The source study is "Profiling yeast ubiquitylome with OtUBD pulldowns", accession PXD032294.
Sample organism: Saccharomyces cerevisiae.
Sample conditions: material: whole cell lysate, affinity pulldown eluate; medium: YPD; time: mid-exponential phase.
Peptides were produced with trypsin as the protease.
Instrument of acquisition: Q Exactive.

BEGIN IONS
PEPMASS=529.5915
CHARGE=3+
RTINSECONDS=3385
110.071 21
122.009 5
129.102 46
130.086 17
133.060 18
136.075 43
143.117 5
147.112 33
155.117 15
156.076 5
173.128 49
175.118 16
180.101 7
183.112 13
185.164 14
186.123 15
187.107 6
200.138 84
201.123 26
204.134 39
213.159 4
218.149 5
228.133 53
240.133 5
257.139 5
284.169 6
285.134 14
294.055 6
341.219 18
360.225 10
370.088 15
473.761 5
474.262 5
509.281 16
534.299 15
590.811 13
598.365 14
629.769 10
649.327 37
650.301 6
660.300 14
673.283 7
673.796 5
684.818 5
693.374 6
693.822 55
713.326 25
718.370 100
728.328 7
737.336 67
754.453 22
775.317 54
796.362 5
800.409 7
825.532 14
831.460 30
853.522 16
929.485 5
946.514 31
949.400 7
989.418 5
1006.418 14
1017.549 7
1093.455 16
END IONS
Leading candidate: LSGC(+45.99)YAPRPSAGPHK
Confidence: near certain
Theoretical neutral mass: 1585.7494 Da
Explained intensity: 42%
Cleavages seen: 8 of 14
Organism: Saccharomyces cerevisiae
Precursor neutral mass: 1585.753 Da
Order taken from the database: G3-C4, P7-S10, A11-P13
What each peak is: imm. H 110.071 | y1-H2O 129.102 | y1-NH3 130.086 | imm. Y 136.075 | y1 147.112 | a2 173.128 | b2-H2O 183.112 | b2 201.123 | b3-H2O 240.133 | y2 284.169 | internal SGC(+45.99) 294.055 | internal GC(+45.99)Y 370.088 | y9^2+ 473.761 | y9^2+ 13C 474.262 | y5 509.281 | y11^2+ 590.811 | y13-H2O^2+ 684.818 | y13^2+ 693.822 | y14-H2O^2+ 728.328 | y14^2+ 737.336 | y8-H2O 831.460 | y9-NH3 929.485 | y9 946.514 | y10 1017.549